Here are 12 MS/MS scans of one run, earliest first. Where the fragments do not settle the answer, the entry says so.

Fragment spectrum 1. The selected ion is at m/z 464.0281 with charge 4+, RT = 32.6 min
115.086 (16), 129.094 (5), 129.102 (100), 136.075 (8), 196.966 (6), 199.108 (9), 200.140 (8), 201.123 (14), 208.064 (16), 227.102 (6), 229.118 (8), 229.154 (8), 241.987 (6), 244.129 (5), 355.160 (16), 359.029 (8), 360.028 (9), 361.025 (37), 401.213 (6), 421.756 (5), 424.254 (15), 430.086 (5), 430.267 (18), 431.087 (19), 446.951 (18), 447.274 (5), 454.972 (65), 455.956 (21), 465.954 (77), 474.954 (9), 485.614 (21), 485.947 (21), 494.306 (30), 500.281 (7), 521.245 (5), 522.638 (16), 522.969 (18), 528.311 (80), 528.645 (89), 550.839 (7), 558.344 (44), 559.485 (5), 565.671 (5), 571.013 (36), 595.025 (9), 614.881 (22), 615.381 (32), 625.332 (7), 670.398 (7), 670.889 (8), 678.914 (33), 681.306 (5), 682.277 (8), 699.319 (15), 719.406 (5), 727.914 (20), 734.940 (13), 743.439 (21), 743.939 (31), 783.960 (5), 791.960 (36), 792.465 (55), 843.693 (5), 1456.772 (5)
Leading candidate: AAKPEQIQKWIRTRK
Confidence in the match: almost certain, 99%
Modifications: none; Formula: C83H141N27O21; Calculated monoisotopic mass: 1852.0795 Da; From protein: Serine/threonine-protein kinase VRK1 (VRK1, Q99986); Observed mass: 1852.083 Da
Labelled peaks: 115.086 [a2]; 129.102 [y1-H2O]; 355.160 [int PEQ]; 421.756 [y6-NH3²⁺]; 430.267 [y6²⁺]; 494.306 [y7²⁺]; 528.311 [y12³⁺]; 528.645 [y12³⁺+i]; 558.344 [y8²⁺]; 571.013 [y13³⁺]; 614.881 [y9²⁺]; 615.381 [y9²⁺+i]; 625.332 [b6]; 670.398 [y10-NH3²⁺]; 678.914 [y10²⁺]; 743.439 [y11²⁺]; 743.939 [y11²⁺+i]; 791.960 [y12²⁺]; 792.465 [y12²⁺+i]

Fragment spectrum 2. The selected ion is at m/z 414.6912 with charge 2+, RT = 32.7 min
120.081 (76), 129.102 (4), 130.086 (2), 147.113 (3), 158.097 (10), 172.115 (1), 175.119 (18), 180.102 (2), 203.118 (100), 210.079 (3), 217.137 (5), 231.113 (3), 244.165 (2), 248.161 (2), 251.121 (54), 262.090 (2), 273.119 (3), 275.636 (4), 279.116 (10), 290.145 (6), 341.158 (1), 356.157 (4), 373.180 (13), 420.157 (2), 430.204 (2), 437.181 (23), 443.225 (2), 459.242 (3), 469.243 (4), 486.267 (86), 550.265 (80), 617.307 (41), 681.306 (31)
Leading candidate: FMIM[+15.9949]DR
Confidence in the match: almost certain, 99%
Modifications: oxidation on M4; Formula: C35H57N9O10S2; Calculated monoisotopic mass: 827.3670 Da; From protein: Serine/threonine-protein kinase VRK1 (VRK1, Q99986); Observed mass: 827.368 Da
Labelled peaks: 120.081 [imm(F)]; 175.119 [y1]; 251.121 [a2]; 273.119 [y2-NH3]; 275.636 [y4²⁺]; 279.116 [b2]; 290.145 [y2]; 341.158 [y5²⁺]; 420.157 [y3-NH3]; 437.181 [y3]; 486.267 [y4-CH4SO]; 550.265 [y4]; 617.307 [y5-CH4SO]; 681.306 [y5]

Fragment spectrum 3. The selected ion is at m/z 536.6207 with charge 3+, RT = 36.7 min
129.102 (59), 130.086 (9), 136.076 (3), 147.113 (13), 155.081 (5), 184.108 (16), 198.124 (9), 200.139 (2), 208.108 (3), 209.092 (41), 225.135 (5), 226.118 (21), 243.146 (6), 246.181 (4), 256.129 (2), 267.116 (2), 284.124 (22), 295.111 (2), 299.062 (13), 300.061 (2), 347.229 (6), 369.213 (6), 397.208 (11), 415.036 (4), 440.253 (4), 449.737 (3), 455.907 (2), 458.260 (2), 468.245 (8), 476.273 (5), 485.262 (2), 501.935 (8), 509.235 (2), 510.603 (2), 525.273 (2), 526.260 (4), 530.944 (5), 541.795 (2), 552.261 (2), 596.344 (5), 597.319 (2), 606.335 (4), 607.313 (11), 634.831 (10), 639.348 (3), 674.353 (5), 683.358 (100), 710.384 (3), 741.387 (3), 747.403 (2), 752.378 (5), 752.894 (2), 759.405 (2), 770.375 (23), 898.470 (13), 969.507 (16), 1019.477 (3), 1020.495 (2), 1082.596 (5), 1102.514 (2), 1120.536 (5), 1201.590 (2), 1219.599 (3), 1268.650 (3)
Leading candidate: NKPGEIAKYMETVK
Confidence in the match: almost certain, 99%
Modifications: none; Formula: C71H118N18O22S; Calculated monoisotopic mass: 1606.8389 Da; From protein: Serine/threonine-protein kinase VRK1 (VRK1, Q99986); Observed mass: 1606.840 Da
Labelled peaks: 129.102 [y1-H2O]; 130.086 [y1-NH3]; 136.076 [imm(Y)]; 147.113 [y1]; 155.081 [int PG]; 200.139 [int AK]; 225.135 [b2-H2O]; 226.118 [b2-NH3]; 243.146 [b2]; 246.181 [y2]; 267.116 [int YM-CO]; 284.124 [int PGE]; 295.111 [int YM]; 347.229 [y3]; 397.208 [int PGEI]; 449.737 [y7²⁺]; 455.907 [y12³⁺]; 458.260 [y4-H2O]; 468.245 [int PGEIA]; 476.273 [y4]; 485.262 [y8²⁺]; 509.235 [b5-NH3]; 526.260 [b5]; 530.944 [precursor-NH3³⁺]; 541.795 [y9²⁺]; 596.344 [int PGEIAK]; 597.319 [y10-H2O²⁺]; 607.313 [y5]; 634.831 [y11²⁺]; 639.348 [b6]; 674.353 [y12-H2O²⁺]; 683.358 [y12²⁺]; 710.384 [b7]; 747.403 [y13²⁺]; 770.375 [y6]; 898.470 [y7]; 969.507 [y8]; 1082.596 [y9]; 1268.650 [y11]

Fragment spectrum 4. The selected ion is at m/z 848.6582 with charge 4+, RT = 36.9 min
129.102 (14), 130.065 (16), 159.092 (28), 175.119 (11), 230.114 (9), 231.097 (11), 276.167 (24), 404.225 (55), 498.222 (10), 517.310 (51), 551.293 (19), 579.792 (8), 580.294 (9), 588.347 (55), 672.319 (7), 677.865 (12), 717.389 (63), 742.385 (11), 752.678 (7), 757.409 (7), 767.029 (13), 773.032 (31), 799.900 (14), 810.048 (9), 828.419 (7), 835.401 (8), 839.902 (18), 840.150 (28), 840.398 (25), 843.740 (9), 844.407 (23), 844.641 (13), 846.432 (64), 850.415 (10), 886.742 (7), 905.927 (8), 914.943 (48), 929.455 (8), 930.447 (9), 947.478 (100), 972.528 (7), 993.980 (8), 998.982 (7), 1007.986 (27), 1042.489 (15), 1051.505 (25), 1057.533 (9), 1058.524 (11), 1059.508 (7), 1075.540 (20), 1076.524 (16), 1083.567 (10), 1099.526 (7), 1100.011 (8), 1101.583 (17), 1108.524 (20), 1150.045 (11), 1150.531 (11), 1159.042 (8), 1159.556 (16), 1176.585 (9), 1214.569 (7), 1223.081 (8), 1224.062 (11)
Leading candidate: KKEIEESKEPGVEDTEWSNTQTEEAIQTR
Confidence in the match: almost certain, 99%
Modifications: none; Formula: C142H227N39O57; Calculated monoisotopic mass: 3390.6063 Da; From protein: Serine/threonine-protein kinase VRK1 (VRK1, Q99986); Observed mass: 3390.604 Da
Labelled peaks: 129.102 [b2²⁺]; 159.092 [imm(W)]; 175.119 [y1]; 230.114 [int TQ]; 231.097 [int TE]; 276.167 [y2]; 404.225 [y3]; 498.222 [int PGVED]; 517.310 [y4]; 551.293 [b9²⁺]; 579.792 [y10-H2O²⁺]; 580.294 [y10-H2O²⁺+i]; 588.347 [y5]; 672.319 [b17³⁺]; 677.865 [b12²⁺]; 717.389 [y6]; 742.385 [b13²⁺]; 757.409 [b6]; 773.032 [b20³⁺]; 799.900 [b14²⁺]; 828.419 [y7-H2O]; 844.407 [precursor-NH3⁴⁺]; 846.432 [y7]; 850.415 [b15²⁺]; 914.943 [b16²⁺]; 930.447 [y8-NH3]; 947.478 [y8]; 972.528 [b8]; 998.982 [b17-H2O²⁺]; 1007.986 [b17²⁺]; 1042.489 [b18-H2O²⁺]; 1051.505 [b18²⁺]; 1057.533 [y9-H2O]; 1075.540 [y9]; 1083.567 [b9-H2O]; 1099.526 [b19-H2O²⁺]; 1100.011 [b19-NH3²⁺]; 1101.583 [b9]; 1108.524 [b19²⁺]; 1150.045 [b20-H2O²⁺]; 1150.531 [b20-NH3²⁺]; 1159.042 [b20²⁺]; 1159.556 [y10-NH3]; 1176.585 [y10]; 1214.569 [b21-NH3²⁺]; 1223.081 [b21²⁺]

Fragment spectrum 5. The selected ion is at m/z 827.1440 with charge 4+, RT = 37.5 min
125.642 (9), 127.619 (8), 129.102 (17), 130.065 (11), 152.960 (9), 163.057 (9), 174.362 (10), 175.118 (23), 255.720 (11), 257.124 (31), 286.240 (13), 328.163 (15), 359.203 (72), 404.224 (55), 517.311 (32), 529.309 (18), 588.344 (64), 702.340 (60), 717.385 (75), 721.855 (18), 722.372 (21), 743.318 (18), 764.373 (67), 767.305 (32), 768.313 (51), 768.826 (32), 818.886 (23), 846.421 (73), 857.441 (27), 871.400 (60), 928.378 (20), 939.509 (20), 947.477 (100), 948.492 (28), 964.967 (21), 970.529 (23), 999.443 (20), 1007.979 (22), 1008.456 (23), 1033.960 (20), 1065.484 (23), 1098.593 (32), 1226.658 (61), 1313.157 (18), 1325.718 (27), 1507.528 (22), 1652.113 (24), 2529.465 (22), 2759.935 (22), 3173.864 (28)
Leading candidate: [+42.0106]-KEIEESKEPGVEDTEWSNTQTEEAIQTR
Confidence in the match: highly likely, 90%
Modifications: acetylation on the N-terminus; Formula: C138H217N37O57; Calculated monoisotopic mass: 3304.5219 Da; From protein: Serine/threonine-protein kinase VRK1 (VRK1, Q99986); Observed mass: 3304.547 Da
Labelled peaks: 175.118 [y1]; 359.203 [y6²⁺]; 404.224 [y3]; 517.311 [y4]; 588.344 [y5]; 717.385 [y6]; 846.421 [y7]; 947.477 [y8]; 999.443 [b17-H2O²⁺]; 1008.456 [b17²⁺]; 1065.484 [b18²⁺]

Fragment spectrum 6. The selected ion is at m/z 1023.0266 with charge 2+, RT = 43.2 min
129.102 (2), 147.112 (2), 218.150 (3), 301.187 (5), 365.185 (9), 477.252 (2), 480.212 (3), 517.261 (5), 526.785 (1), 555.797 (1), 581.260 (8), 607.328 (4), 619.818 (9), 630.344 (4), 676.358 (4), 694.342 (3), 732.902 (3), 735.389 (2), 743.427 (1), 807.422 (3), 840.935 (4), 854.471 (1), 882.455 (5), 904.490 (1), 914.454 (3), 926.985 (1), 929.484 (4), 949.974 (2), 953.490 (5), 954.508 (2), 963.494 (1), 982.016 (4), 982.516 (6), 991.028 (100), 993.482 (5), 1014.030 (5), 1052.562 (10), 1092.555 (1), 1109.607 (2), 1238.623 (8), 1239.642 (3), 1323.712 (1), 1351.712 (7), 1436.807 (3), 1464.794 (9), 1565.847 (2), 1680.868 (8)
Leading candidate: RHLAEQFAVGEIITDM[+15.9949]AK
Confidence in the match: almost certain, 99%
Modifications: oxidation on M16; Formula: C89H145N25O28S; Calculated monoisotopic mass: 2044.0412 Da; From protein: Serine/threonine-protein kinase VRK1 (VRK1, Q99986); Observed mass: 2044.039 Da
Labelled peaks: 129.102 [y1-H2O]; 147.112 [y1]; 218.150 [y2]; 301.187 [y3-CH4SO]; 365.185 [y3]; 480.212 [y4]; 517.261 [y5-CH4SO]; 526.785 [b9²⁺]; 581.260 [y5]; 607.328 [b5]; 619.818 [b11²⁺]; 630.344 [y6-CH4SO]; 676.358 [b12²⁺]; 694.342 [y6]; 732.902 [b13²⁺]; 735.389 [b6]; 743.427 [y7-CH4SO]; 807.422 [y7]; 840.935 [b15²⁺]; 882.455 [b7]; 914.454 [b16²⁺]; 949.974 [b17²⁺]; 953.490 [b8]; 991.028 [precursor-CH4SO²⁺]; 993.482 [y9]; 1014.030 [precursor-H2O²⁺]; 1052.562 [b9]; 1092.555 [y10]; 1238.623 [b11]; 1323.712 [a12]; 1351.712 [b12]; 1436.807 [a13]; 1464.794 [b13]; 1565.847 [b14]; 1680.868 [b15]

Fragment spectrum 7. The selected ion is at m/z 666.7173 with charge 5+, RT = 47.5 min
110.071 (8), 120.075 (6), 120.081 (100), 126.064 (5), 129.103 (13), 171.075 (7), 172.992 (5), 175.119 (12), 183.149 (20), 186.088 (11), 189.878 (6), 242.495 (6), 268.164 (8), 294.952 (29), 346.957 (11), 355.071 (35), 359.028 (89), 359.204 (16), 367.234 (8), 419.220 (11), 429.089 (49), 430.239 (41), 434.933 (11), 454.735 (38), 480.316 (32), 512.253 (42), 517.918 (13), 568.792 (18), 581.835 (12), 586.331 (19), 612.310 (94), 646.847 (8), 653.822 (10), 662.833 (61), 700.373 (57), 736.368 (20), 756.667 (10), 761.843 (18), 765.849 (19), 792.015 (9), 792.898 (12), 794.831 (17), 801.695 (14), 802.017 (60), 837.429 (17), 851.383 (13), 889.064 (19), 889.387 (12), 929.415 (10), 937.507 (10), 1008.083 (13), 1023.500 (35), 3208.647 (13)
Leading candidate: EYKEDPKRC[+57.0215]HDGTIEFTSIDAHNGVAPSR
Confidence in the match: highly likely, 90%
Modifications: carbamidomethylation on C9; Formula: C141H217N43O49S; Calculated monoisotopic mass: 3328.5531 Da; From protein: Serine/threonine-protein kinase VRK1 (VRK1, Q99986); Observed mass: 3328.550 Da
Labelled peaks: 110.071 [imm(H)]; 120.081 [imm(F)]; 175.119 [y1]; 268.164 [int VAP]; 359.204 [y3]; 419.220 [y8²⁺]; 430.239 [y4]; 454.735 [y9²⁺]; 512.253 [y10²⁺]; 568.792 [y11²⁺]; 586.331 [y6]; 612.310 [y12²⁺]; 653.822 [y13-H2O²⁺]; 662.833 [y13²⁺]; 700.373 [y7]; 736.368 [y14²⁺]; 837.429 [y8]; 1023.500 [y10]

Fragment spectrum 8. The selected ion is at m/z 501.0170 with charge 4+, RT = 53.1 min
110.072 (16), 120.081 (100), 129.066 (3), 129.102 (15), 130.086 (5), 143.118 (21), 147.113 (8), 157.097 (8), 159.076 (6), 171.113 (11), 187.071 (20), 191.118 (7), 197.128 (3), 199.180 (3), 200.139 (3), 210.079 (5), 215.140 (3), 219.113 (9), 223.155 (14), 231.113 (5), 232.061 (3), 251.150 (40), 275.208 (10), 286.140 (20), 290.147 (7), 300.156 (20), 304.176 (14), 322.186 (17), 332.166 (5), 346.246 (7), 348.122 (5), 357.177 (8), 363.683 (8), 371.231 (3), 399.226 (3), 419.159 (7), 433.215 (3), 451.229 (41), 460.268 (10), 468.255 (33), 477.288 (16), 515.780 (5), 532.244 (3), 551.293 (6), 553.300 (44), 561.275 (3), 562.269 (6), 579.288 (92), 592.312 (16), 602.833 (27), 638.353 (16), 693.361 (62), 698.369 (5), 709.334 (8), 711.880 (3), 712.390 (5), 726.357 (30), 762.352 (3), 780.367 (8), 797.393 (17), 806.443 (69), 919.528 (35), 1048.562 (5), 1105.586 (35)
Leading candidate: HLAEQFAVGEIITDMAKK
Confidence in the match: almost certain, 99%
Modifications: none; Formula: C89H145N23O27S; Calculated monoisotopic mass: 2000.0401 Da; From protein: Serine/threonine-protein kinase VRK1 (VRK1, Q99986); Observed mass: 2000.039 Da
Labelled peaks: 110.072 [imm(H)]; 120.081 [imm(F)]; 129.102 [y1-H2O]; 130.086 [y1-NH3]; 143.118 [int AV-CO]; 147.113 [y1]; 157.097 [int VG]; 159.076 [int GE-CO]; 171.113 [int AV]; 187.071 [int GE]; 191.118 [int FA-CO]; 197.128 [int IT-H2O]; 200.139 [int AK]; 215.140 [int IT]; 219.113 [int FA]; 223.155 [a2]; 251.150 [b2]; 275.208 [y2]; 286.140 [int VGE]; 290.147 [b5²⁺]; 300.156 [int GEI]; 304.176 [b3-H2O]; 322.186 [b3]; 346.246 [y3]; 348.122 [int TDM]; 357.177 [int AVGE]; 363.683 [b6²⁺]; 399.226 [int VGEI]; 419.159 [int TDMA]; 433.215 [b4-H2O]; 451.229 [b4]; 460.268 [y8²⁺]; 477.288 [y4]; 515.780 [y9-H2O²⁺]; 551.293 [a5]; 553.300 [y10²⁺]; 561.275 [b5-H2O]; 579.288 [b5]; 592.312 [y5]; 602.833 [y11²⁺]; 638.353 [y12²⁺]; 693.361 [y6]; 709.334 [b6-NH3]; 711.880 [y13²⁺]; 726.357 [b6]; 780.367 [b7-NH3]; 797.393 [b7]; 806.443 [y7]; 919.528 [y8]; 1048.562 [y9]; 1105.586 [y10]

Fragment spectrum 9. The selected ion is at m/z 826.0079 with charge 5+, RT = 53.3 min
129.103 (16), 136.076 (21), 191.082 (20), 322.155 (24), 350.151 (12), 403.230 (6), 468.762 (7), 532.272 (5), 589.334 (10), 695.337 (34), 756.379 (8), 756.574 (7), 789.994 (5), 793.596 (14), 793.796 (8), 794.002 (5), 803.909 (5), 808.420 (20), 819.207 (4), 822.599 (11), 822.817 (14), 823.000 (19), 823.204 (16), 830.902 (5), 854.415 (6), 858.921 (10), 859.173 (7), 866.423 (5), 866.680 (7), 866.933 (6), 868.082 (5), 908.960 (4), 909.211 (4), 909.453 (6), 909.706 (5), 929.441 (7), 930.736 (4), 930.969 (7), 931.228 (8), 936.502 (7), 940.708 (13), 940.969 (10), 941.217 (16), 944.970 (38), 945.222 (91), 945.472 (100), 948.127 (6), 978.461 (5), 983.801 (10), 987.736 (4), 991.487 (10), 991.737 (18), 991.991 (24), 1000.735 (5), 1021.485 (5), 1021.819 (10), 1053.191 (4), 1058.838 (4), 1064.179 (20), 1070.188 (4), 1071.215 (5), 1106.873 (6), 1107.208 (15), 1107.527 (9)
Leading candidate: YWGSGLHDKNGKSYRFMIMDRFGSDLQKIYEANAK
Confidence in the match: about even, 60%
Observed mass: 4125.003 Da
Labelled peaks: 129.103 [y1-H2O]; 136.076 [imm(Y)]; 322.155 [a2]; 350.151 [b2]; 403.230 [y4]; 468.762 [y8²⁺]; 532.272 [y5]; 589.334 [y10²⁺]; 695.337 [y6]; 808.420 [y7]; 822.599 [precursor-NH3⁵⁺]; 866.423 [b15-H2O²⁺]; 983.801 [b25³⁺]; 1021.485 [b26³⁺]; 1021.819 [b26³⁺+i]; 1064.179 [b27³⁺]; 1106.873 [b28³⁺]; 1107.208 [b28³⁺+i]

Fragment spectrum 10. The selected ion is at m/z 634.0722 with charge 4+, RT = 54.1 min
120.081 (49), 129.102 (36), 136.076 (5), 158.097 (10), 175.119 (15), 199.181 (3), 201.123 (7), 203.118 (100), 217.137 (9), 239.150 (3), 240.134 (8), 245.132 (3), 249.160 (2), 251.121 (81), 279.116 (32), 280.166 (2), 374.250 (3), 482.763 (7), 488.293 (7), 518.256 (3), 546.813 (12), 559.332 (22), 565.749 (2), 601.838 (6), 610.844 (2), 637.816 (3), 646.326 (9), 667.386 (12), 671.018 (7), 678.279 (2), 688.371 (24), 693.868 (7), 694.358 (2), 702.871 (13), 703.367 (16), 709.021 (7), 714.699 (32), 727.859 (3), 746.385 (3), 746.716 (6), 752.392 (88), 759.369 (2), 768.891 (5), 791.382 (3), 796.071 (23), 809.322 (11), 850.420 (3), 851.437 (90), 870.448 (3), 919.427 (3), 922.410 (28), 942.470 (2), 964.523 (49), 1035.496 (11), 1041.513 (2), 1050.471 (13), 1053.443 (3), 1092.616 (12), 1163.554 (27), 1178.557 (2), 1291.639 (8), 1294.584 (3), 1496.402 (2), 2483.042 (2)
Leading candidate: FMIMDRFGSDLQKIYEANAKR
Confidence in the match: almost certain, 99%
Modifications: none; Formula: C112H177N31O32S2; Calculated monoisotopic mass: 2532.2617 Da; From protein: Serine/threonine-protein kinase VRK1 (VRK1, Q99986); Observed mass: 2532.260 Da
Labelled peaks: 120.081 [imm(F)]; 136.076 [imm(Y)]; 175.119 [y1]; 217.137 [int MI-CO]; 245.132 [int MI]; 251.121 [a2]; 279.116 [b2]; 280.166 [y5²⁺]; 374.250 [y3]; 482.763 [y8²⁺]; 488.293 [y4]; 546.813 [y9²⁺]; 559.332 [y5]; 601.838 [y10-H2O²⁺]; 610.844 [y10²⁺]; 667.386 [y11²⁺]; 671.018 [y17³⁺]; 688.371 [y6]; 714.699 [y18³⁺]; 752.392 [y19³⁺]; 796.071 [y20³⁺]; 851.437 [y7]; 870.448 [y15²⁺]; 964.523 [y8]; 1092.616 [y9]

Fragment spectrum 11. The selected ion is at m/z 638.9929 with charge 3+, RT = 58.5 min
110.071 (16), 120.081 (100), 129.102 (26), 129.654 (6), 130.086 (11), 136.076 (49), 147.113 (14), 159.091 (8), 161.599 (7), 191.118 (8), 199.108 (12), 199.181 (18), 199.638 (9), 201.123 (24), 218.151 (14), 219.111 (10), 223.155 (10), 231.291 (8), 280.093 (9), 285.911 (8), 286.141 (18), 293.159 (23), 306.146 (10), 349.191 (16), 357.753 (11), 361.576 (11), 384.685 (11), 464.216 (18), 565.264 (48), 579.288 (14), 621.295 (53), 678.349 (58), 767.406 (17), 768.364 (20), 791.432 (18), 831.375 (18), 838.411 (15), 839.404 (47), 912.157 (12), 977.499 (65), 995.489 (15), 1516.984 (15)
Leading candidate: [+42.0106]-HLAEQFAVGEIITDMAK
Confidence in the match: almost certain, 99%
Modifications: acetylation on the N-terminus; Formula: C85H135N21O27S; Calculated monoisotopic mass: 1913.9557 Da; From protein: Serine/threonine-protein kinase VRK1 (VRK1, Q99986); Observed mass: 1913.957 Da
Labelled peaks: 110.071 [imm(H)]; 120.081 [imm(F)]; 129.102 [y1-H2O]; 130.086 [y1-NH3]; 147.113 [y1]; 191.118 [int FA-CO]; 201.123 [y2-NH3]; 218.151 [y2]; 219.111 [int FA]; 286.141 [int VGE]; 293.159 [b2]; 349.191 [y3]; 384.685 [b6²⁺]; 464.216 [y4]; 565.264 [y5]; 621.295 [b5]; 678.349 [y6]; 768.364 [b6]; 791.432 [y7]; 839.404 [b7]; 977.499 [y9]; 995.489 [b9]

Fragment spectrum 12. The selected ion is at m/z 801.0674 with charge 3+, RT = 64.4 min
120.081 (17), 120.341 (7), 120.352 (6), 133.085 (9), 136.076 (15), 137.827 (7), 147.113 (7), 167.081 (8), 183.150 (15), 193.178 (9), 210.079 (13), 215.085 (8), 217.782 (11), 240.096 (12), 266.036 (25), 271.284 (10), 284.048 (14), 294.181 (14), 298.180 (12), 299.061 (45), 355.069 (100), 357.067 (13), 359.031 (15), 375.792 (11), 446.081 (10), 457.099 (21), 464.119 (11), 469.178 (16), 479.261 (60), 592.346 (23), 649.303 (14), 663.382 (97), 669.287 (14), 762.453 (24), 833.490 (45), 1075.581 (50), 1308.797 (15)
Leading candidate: EMEPISIYFSQGGQAVAIGQFK as its M+1 isotope
Confidence in the match: highly likely, 85%
Modifications: none; Formula: C109H166N26O33S; Calculated monoisotopic mass: 2399.1831 Da; From protein: V-set and immunoglobulin domain-containing protein 1 (VSIG1, Q86XK7); Observed mass: 2400.180 Da (M+1 peak)
Labelled peaks: 120.081 [imm(F)]; 136.076 [imm(Y)]; 147.113 [y1]; 294.181 [y2]; 469.178 [b4-H2O]; 479.261 [y4]; 592.346 [y5]; 663.382 [y6]; 669.287 [b6-H2O]; 762.453 [y7]; 833.490 [y8]; 1075.581 [y11]

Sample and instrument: Organism(s): Homo sapiens. Peptides were produced with trypsin as the protease. Fragmentation by HCD.